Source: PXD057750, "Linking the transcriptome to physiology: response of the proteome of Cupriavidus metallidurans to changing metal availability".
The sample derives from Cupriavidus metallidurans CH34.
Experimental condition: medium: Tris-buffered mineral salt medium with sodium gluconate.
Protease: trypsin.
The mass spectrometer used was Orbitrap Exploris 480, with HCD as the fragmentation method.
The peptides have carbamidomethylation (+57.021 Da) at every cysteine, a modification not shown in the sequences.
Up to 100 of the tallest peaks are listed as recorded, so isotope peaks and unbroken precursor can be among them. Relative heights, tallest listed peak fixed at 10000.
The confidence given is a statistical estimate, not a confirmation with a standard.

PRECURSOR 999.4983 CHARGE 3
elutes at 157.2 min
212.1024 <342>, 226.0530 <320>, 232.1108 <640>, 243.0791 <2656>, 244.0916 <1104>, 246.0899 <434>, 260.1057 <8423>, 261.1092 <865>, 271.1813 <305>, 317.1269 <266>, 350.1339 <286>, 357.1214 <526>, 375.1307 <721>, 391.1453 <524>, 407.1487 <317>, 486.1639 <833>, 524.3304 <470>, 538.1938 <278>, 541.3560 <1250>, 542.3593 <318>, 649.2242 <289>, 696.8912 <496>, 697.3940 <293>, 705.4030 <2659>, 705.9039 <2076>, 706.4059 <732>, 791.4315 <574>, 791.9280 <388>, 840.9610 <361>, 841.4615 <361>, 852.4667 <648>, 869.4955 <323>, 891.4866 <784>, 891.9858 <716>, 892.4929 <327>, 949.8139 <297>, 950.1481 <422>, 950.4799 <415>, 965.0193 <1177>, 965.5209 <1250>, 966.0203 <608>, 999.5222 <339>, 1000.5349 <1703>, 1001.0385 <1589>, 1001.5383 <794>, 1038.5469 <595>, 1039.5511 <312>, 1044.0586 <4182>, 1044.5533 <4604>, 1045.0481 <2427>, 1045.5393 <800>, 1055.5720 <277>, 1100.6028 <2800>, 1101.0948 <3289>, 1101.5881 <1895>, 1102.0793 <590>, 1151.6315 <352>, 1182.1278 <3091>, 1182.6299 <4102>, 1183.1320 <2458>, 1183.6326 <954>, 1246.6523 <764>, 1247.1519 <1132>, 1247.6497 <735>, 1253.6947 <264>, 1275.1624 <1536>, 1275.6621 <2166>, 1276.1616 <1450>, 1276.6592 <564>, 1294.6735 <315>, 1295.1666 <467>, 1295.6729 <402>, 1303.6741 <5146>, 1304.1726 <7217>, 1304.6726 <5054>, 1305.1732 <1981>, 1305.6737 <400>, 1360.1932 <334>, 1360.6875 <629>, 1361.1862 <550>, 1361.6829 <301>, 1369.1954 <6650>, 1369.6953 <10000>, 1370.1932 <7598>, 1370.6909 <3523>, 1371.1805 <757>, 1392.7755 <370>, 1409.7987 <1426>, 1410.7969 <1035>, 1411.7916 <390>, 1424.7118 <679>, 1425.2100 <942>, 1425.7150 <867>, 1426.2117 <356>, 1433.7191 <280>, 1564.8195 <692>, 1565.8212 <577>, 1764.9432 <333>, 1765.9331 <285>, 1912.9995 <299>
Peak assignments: 541.3560 y4, 271.1813 y4²⁺, 869.4955 y8, 1055.5720 y9 +W, 1409.7987 y12 +QLL, 705.4030 y12²⁺, 791.4315 y14²⁺ +GD, 840.9610 y15²⁺ +V, 891.4866 y16²⁺ +T, 965.0193 y17²⁺ +F, 1044.0586 y19²⁺ +SA, 1100.6028 y20²⁺ +L, 1182.1278 y21²⁺ +Y, 1246.6523 y22²⁺ +E, 1275.1624 y23²⁺ +G, 1303.6741 y24²⁺ +G, 1369.1954 y25²⁺ +M, 260.1057 b2 +MQ, 391.1453 b3 +M, 524.3304 y4-NH3, 852.4667 y8-NH3, 1038.5469 y9-NH3, 1151.6315 y10-NH3, 1392.7755 y12-NH3, 696.8912 y12-NH3²⁺, 1564.8195 y14-NH3, 1764.9432 y16-NH3, 1294.6735 y24-H2O²⁺, 1360.1932 y25-H2O²⁺, 1360.6875 y25-NH3²⁺, 1424.7118 y26-NH3²⁺, 243.0791 b2-NH3, 232.1108 a2, 244.0916 internal DQ, 246.0899 internal MGG, 317.1269 internal QMG, 350.1339 internal GEY, 375.1307 internal MGGE, 261.1092 b2 M+1, 542.3593 y4 M+1, 697.3940 y12-NH3²⁺ M+1, 705.9039 y12²⁺ M+1, 706.4059 y12²⁺ M+2, 791.9280 y14²⁺ M+1, 841.4615 y15²⁺ M+1, 891.9858 y16²⁺ M+1, 892.4929 y16²⁺ M+2, 965.5209 y17²⁺ M+1, 966.0203 y17²⁺ M+2, 1039.5511 y9-NH3 M+1, 1044.5533 y19²⁺ M+1, 1045.0481 y19²⁺ M+2, 1101.0948 y20²⁺ M+1, 1101.5881 y20²⁺ M+2, 1182.6299 y21²⁺ M+1, 1183.1320 y21²⁺ M+2, 1183.6326 y21²⁺ M+3, 1247.1519 y22²⁺ M+1, 1247.6497 y22²⁺ M+2, 1275.6621 y23²⁺ M+1, 1276.1616 y23²⁺ M+2, 1276.6592 y23²⁺ M+3, 1295.1666 y24-H2O²⁺ M+1, 1295.6729 y24-H2O²⁺ M+2, 1304.1726 y24²⁺ M+1, 1304.6726 y24²⁺ M+2, 1305.1732 y24²⁺ M+3, 1361.1862 y25-NH3²⁺ M+1, 1361.6829 y25-NH3²⁺ M+2, 1369.6953 y25²⁺ M+1, 1370.1932 y25²⁺ M+2, 1370.6909 y25²⁺ M+3, 1410.7969 y12 M+1, 1411.7916 y12 M+2, 1425.2100 y26-NH3²⁺ M+1, 1425.7150 y26-NH3²⁺ M+2, 1426.2117 y26-NH3²⁺ M+3, 1565.8212 y14-NH3 M+1, 1765.9331 y16-NH3 M+1
Best match: MQMGGEYLSAFTVGDQLLWGAAEPLRR
Confidence in the match: 99%
Calculated mass: 2995.4684 Da; Precursor mass error: +1.5 ppm; Matched intensity: 92%; Protein's organism: Cupriavidus metallidurans; Neutral mass: 2995.473 Da; Order not shown by the fragments: M1-Q2, S9-A10, G14-D15, Q16-L18, G20-E23, P24-R27